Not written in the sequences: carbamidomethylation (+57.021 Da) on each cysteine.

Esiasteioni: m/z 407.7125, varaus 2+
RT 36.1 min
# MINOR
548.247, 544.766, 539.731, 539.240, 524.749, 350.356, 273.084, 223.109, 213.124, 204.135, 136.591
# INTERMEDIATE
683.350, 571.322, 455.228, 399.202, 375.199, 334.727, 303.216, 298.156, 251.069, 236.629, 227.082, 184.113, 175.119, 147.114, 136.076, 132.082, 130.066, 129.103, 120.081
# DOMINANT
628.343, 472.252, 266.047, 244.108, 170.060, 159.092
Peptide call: WGVPAER (prob. 0.99)
Mods: none
Elemental formula: C37H55N11O10
Calculated monoisotopic mass: 813.4133 Da
Bonds covered: 5 of 6
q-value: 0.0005
Source protein: DNA, SC009 (AO090009000144, Q2UUW6)
Protein positions: 131-137
Taxon: Aspergillus oryzae
Order not shown by the fragments: A5-E6
Fragment assignments: 159.092 (Imm-W), 175.119 (y1), 236.629 (y4^2), 244.108 (b2), 375.199 (y3), 399.202 (precursor-NH3^2), 455.228 (y4-NH3), 472.252 (y4), 571.322 (y5), 628.343 (y6)

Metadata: Species listed for the study: Lathyrus oleraceus and Aspergillus oryzae RIB40. Aqueous extracts of colonized peas; SDC lysis, TCEP/CAA reduction-alkylation, Lys-C/trypsin digestion, C18 cleanup; nanoLC C18 85 min gradient, Orbitrap Exploris 480 DDA HCD, technical triplicates. Experimental condition: material: aqueous extract of colonized pea; time: 7 days; medium: whole yellow pea (solid-state fermentation). Digestion of the proteins employed trypsin. Data were collected on Orbitrap Exploris 480.